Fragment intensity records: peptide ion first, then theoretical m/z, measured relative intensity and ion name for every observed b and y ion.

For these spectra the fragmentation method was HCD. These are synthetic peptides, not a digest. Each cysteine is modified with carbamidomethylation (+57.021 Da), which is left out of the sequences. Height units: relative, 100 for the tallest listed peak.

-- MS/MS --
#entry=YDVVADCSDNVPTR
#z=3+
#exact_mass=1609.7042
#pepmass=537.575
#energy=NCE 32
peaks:
175.119 [13%] y1
276.167 [6%] y2
279.098 [43%] b2
351.182 [2%] y6 2+
373.219 [100%] y3
378.166 [38%] b3
472.288 [14%] y4
474.714 [3%] y8 2+
477.234 [12%] b4
548.271 [9%] b5
586.331 [25%] y5
663.298 [6%] b6
701.358 [16%] y6
788.390 [20%] y7
823.329 [3%] b7
948.420 [4%] y8
1025.388 [3%] b9
1063.447 [3%] y9
1134.484 [6%] y10
1139.431 [3%] b10

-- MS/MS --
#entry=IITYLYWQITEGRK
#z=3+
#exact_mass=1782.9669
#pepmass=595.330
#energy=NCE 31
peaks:
147.113 [4%] y1
227.175 [39%] b2
295.666 [2%] y5 2+
328.223 [7%] b3
352.208 [3%] y6 2+
360.235 [17%] y3
416.238 [4%] y7 2+
489.278 [14%] y4
491.286 [6%] b4
509.277 [21%] y8 2+
590.326 [61%] y5
590.809 [35%] y9 2+
604.370 [1%] b5
647.351 [44%] y10 2+
703.410 [52%] y6
728.883 [27%] y11 2+
779.407 [100%] y12 2+
831.468 [64%] y7
835.949 [15%] y13 2+
1017.548 [75%] y8
1180.611 [50%] y9
1293.695 [18%] y10
1295.703 [3%] b10

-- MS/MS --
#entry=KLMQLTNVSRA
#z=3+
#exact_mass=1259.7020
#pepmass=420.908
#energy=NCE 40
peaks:
216.632 [1%] y4 2+
242.186 [11%] b2
246.156 [12%] y2
251.146 [2%] b4 2+
333.188 [100%] y3
358.212 [3%] b6 2+
373.227 [21%] b3
415.234 [3%] b7 2+
432.257 [56%] y4
501.285 [17%] b4
546.299 [85%] y5
614.369 [6%] b5
647.347 [24%] y6
715.417 [1%] b6
760.431 [2%] y7
829.460 [1%] b7

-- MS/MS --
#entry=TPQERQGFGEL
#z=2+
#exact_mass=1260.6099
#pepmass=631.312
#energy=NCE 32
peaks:
132.102 [22%] y1
199.108 [17%] b2
261.145 [4%] y2
318.166 [6%] y3
327.166 [5%] b3
399.199 [5%] b7 2+
456.209 [6%] b4
472.733 [6%] b8 2+
501.244 [28%] b9 2+
522.256 [1%] y5
532.262 [5%] y9 2+
565.765 [41%] b10 2+
580.788 [100%] y10 2+
612.310 [11%] b5
650.314 [2%] y6
740.369 [6%] b6
797.390 [12%] b7
806.416 [17%] y7
935.458 [31%] y8
944.458 [20%] b8
1001.480 [38%] b9
1063.517 [45%] y9
1130.522 [15%] b10
1160.569 [10%] y10

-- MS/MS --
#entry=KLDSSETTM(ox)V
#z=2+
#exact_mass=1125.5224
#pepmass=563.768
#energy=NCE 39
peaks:
118.086 [38%] y1
242.186 [16%] b2
265.122 [100%] y2
330.664 [3%] b6 2+
357.213 [40%] b3
366.169 [16%] y3
444.245 [21%] b4
531.277 [44%] b5
660.320 [73%] b6
761.368 [30%] b7
862.415 [43%] b8
1009.451 [5%] b9